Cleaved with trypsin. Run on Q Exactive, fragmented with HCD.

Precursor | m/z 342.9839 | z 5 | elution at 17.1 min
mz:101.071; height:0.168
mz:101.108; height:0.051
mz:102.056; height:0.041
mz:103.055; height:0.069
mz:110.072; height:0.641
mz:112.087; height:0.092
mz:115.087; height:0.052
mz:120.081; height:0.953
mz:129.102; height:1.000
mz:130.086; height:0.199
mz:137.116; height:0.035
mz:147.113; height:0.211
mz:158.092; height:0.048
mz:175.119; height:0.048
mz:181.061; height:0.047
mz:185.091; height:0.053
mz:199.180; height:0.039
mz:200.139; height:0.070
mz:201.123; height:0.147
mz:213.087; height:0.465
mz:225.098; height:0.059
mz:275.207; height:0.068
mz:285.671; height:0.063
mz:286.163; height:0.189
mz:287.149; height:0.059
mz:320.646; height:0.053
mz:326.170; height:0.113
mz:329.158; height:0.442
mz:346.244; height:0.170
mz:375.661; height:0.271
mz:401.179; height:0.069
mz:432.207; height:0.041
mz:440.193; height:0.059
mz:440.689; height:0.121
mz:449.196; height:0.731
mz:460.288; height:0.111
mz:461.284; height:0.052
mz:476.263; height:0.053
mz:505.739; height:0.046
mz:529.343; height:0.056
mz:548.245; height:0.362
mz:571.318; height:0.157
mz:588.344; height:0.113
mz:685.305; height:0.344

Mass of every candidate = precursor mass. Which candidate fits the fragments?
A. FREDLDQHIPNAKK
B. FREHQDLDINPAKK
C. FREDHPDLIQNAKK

The answer is FREDHPDLIQNAKK, option C. Matched b and y ions stand at 5 for A, 4 for B and 9 for C.

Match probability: 99%
Fragment assignments: imm Q 101.071, imm K 101.108, imm E 102.056, imm H 110.072, imm R-NH3 112.087, imm F 120.081, y1-H2O 129.102, y1-NH3 130.086, y1 147.113, internal PD-CO 185.091, internal AK 200.139, internal PD 213.087, y2 275.207, b2-H2O 286.163, b2-NH3 287.149, internal PDL 326.170, y3 346.244, internal RED 401.179, b7-H2O 2+ 440.193, b7-NH3 2+ 440.689, b7 2+ 449.196, y4 460.288, b8 2+ 505.739, b4 548.245, y5-NH3 571.318, y5 588.344, b5 685.305